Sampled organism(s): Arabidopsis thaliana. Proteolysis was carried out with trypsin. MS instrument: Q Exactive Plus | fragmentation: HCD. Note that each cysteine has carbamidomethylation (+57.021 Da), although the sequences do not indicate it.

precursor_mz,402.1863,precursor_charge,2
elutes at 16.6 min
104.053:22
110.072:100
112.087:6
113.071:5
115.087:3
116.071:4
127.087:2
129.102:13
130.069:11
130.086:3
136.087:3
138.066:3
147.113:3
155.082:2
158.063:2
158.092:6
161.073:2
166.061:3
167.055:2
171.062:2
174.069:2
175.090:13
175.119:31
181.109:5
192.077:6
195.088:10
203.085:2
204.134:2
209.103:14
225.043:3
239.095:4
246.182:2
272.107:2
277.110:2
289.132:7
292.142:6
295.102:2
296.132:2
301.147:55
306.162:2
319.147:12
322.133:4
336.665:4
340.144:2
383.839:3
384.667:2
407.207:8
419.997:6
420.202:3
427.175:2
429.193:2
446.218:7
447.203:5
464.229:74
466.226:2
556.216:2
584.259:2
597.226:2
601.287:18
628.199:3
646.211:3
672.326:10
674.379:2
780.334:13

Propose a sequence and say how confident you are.
#1 MAHGTMR | 99%

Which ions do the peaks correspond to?
imm(M) = 104.053; imm(H) = 110.072; imm(R-NH3) = 112.087; y1-NH3 = 158.092; a2 = 175.090; y1 = 175.119; int AH-CO = 181.109; int HG = 195.088; b2 = 203.085; int AH = 209.103; y2-NH3 = 289.132; y5-H2O²⁺ = 292.142; y5²⁺ = 301.147; y2 = 306.162; b3-H2O = 322.133; y6²⁺ = 336.665; b3 = 340.144; y3 = 407.207; int HGTM = 427.175; y4-H2O = 446.218; y4-NH3 = 447.203; y4 = 464.229; y5-NH3 = 584.259; y5 = 601.287; y6 = 672.326

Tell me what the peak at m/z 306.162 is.
mz=306.162; ion=y2; description=the last 2 residues (MR), charge 1+

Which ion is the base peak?
Identity of m/z 110.072: imm(H) - the immonium ion of histidine.

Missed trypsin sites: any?
Missed cleavages: none.